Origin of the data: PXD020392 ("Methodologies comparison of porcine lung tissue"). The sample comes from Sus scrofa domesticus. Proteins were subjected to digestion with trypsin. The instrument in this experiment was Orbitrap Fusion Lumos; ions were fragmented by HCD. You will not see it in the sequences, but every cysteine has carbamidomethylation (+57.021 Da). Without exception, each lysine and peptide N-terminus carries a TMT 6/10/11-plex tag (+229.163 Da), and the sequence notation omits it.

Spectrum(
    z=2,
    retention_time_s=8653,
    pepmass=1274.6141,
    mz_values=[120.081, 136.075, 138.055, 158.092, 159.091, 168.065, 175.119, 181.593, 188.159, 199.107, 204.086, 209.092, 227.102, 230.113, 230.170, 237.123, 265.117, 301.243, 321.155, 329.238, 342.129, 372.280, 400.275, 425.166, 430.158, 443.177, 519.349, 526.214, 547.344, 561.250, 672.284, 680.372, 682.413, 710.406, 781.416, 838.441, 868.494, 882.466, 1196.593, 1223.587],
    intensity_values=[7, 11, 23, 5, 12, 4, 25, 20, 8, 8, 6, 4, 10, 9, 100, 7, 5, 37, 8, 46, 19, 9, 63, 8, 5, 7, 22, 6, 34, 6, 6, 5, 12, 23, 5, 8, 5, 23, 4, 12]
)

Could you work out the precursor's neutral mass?
2547.214 Da [(m/z − 1.00728) × 2].

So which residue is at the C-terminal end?
That is arginine (R).

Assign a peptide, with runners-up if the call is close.
VAFYWEGNEPEDTTQITYR
Posterior probability: 0.99

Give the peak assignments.
120.081 F immonium, 136.075 Y immonium, 158.092 y1-NH3, 159.091 W immonium, 175.119 y1, 199.107 internal EP-CO, 209.092 internal EP-H2O, 227.102 internal EP, 230.113 internal TQ, 230.170 whole tag, 237.123 internal TY-CO, 265.117 internal TY, 301.243 a1, 321.155 y2-NH3, 329.238 b1, 342.129 internal PED, 372.280 a2, 400.275 b2, 430.158 internal EGNE, 443.177 internal PEDT, 519.349 a3, 547.344 b3, 672.284 internal PEDTTQ, 680.372 y5, 682.413 a4, 710.406 b4, 781.416 y6, 882.466 y7, 1196.593 b8, 1223.587 y10